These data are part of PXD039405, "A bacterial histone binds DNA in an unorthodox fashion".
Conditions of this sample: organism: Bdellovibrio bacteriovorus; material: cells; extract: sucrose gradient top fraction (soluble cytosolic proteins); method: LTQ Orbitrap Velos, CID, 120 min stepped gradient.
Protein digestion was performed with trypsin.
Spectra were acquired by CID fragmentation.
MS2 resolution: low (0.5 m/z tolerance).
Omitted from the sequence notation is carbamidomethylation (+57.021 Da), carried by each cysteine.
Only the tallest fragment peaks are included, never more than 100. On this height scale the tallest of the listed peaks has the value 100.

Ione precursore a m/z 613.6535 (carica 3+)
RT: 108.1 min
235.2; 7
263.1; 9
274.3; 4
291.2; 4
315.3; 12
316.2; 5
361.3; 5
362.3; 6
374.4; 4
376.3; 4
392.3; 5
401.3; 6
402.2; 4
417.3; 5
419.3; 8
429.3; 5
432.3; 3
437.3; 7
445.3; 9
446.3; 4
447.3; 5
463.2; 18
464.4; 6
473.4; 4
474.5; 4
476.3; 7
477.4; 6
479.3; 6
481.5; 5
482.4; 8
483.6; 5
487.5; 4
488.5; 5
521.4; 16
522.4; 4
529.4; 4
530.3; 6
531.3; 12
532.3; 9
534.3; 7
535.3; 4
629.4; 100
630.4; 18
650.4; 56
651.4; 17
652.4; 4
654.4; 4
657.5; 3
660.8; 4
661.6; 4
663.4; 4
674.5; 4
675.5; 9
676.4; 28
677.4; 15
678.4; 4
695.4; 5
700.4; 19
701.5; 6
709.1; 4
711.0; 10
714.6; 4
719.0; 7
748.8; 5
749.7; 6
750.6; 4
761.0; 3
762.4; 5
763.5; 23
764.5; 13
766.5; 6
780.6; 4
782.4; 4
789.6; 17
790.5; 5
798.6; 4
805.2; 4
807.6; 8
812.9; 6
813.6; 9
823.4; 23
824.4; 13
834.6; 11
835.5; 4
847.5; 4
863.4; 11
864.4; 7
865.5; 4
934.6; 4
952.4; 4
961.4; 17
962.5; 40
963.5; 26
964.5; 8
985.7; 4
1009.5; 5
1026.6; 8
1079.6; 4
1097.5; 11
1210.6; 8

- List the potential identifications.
  * IHVETDSPFLAPIPM[Oxidation]R | 0.99

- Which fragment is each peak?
  315.3 is y5++ | 419.3 is y3+ | 479.3 is b4+ | 529.4 is y9++ | 629.4 is y5+ | 695.4 is b6+ | 700.4 is y6+ | 701.5 is y6+ iso1 | 711.0 is b13++ | 782.4 is b7+ | 813.6 is y7+ | 863.4 is y15++ | 1026.6 is b9+ | 1210.6 is b11+

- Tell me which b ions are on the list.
  b4, b6, b7, b9, b11 and b13.

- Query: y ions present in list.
  y3, y5, y6, y7, y9 and y15.

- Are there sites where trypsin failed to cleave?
  None present.

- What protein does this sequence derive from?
  Hydrolase TatD (B9G79_13410, A0A1Z3NAM4, Bdellovibrio bacteriovorus), residues 197 to 212.